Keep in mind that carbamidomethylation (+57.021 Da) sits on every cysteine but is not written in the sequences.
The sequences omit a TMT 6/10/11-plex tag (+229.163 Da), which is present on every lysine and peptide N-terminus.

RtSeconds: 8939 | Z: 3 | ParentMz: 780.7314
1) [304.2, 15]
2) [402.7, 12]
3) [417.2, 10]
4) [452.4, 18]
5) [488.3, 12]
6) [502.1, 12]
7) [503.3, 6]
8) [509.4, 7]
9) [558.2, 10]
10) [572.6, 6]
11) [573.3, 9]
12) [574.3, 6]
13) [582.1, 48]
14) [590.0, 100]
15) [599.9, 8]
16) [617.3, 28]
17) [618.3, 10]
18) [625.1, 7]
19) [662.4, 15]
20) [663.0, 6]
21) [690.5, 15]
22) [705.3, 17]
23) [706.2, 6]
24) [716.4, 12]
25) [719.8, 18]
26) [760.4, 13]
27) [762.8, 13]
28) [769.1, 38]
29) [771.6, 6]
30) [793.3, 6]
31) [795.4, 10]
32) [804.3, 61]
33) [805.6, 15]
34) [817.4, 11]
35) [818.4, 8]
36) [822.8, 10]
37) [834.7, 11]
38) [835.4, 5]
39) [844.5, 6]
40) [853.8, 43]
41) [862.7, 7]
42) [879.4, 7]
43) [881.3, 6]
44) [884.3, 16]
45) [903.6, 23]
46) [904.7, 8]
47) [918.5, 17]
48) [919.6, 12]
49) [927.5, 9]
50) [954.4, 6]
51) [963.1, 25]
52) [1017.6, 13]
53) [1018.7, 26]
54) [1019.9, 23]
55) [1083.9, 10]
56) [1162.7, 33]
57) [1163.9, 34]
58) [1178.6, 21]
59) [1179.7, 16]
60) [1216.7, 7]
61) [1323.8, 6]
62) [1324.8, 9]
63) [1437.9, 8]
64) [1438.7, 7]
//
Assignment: DGGVFVVN(+0.98)CPFTTVEALER (95%)
Modifications: deamidation on N8
Formula: C101[13C]4H163N24[15N]O33S
Intensity explained: 62%
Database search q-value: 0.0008
Species: Paratrimastix pyriformis
Measured neutral mass: 2339.172 Da
Residues the ladder does not order: D1-V4, N8-C9, P10-F11
Interpreted peaks: 304.2 [y2], 417.2 [y3], 488.3 [y4], 617.3 [y5], 716.4 [y6], 817.4 [y7], 918.5 [y8], 1162.7 [y10], 582.1 [y10++], 1437.9 [y12], 719.8 [y12++], 769.1 [y13++], 558.2 [b4], 705.3 [b5], 804.3 [b6], 903.6 [b7], 452.4 [b7++], 1178.6 [b9], 590.0 [b9++], 762.8 [b12++], 862.7 [b14++], 1083.9 [b18++], 853.8 [b14-H2O++], 618.3 [y5 isotope], 706.2 [b5 isotope], 904.7 [b7 isotope], 919.6 [y8 isotope], 1179.7 [b9 isotope], 1438.7 [y12 isotope]

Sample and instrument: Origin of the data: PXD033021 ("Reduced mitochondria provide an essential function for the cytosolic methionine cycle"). The sample was sourced from Paratrimastix pyriformis. The sample: material: cells; tmt channels: differential centrifugation subcellular fractions (LOPIT). The protease used was trypsin. Spectra were acquired by CID fragmentation; the instrument was Orbitrap Fusion. Fragment m/z values are accurate only to about 0.5.